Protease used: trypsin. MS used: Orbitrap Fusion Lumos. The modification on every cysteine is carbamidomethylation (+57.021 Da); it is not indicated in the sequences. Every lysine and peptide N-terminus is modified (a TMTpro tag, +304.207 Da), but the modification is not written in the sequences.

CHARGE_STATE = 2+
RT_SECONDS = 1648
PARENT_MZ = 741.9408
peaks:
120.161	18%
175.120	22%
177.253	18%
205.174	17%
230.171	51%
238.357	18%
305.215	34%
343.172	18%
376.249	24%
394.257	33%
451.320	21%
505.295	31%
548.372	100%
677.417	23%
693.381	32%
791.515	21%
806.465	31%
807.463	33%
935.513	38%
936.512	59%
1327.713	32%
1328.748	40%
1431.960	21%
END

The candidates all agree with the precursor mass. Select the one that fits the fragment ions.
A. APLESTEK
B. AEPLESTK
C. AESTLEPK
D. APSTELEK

Option C, AESTLEPK.

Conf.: 0.99
Peak assignments: intact tag 305.215; b1 376.249; y1 451.320; b2 505.295; y2 548.372; y3 677.417; b4 693.381; b5 806.465; b5 13C 807.463; b6 935.513